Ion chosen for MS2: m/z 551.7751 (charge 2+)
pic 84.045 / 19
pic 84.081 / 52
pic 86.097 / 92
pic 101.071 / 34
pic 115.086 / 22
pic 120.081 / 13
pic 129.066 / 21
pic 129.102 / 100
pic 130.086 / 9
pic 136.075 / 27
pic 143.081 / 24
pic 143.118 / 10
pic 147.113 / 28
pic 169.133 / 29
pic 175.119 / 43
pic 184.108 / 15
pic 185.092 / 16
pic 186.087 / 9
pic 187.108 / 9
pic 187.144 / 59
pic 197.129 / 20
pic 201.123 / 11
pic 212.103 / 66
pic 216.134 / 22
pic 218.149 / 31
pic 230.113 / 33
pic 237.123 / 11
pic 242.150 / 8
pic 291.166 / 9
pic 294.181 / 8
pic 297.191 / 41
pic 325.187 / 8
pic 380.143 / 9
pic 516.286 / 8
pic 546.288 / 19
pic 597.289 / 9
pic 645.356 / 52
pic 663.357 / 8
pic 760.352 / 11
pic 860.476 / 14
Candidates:
  GATIYTYDAK, very strong, 99%
Calculated monoisotopic mass: 1101.5342 Da; Precursor error: +1.3 ppm; Explained intensity: 53%; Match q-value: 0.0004; From protein: Bacillolysin (nprM, P0CH29); Protein positions: 282-291; Measured neutral mass: 1101.536 Da; Residues the ladder does not order: G1-A2, T6-D8
What each peak is:
y1	147.11
y2	218.15
y5	597.29
y6	760.35
b2	129.07
b3	230.11
y1-H2O	129.10
y1-NH3	130.09
y2-NH3	201.12
b3-H2O	212.10
b4-H2O	325.19
a2	101.07
internal TYD	380.14
K-NH3 immonium	84.08
L/I immonium	86.10
Y immonium	136.08

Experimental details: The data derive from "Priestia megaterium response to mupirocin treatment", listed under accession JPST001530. Material from Priestia megaterium NBRC 15308 = ATCC 14581 was analysed. The sample: strain: NBRC 15308 (ATCC 14581). The peptides result from digestion with trypsin. The instrument was Q Exactive.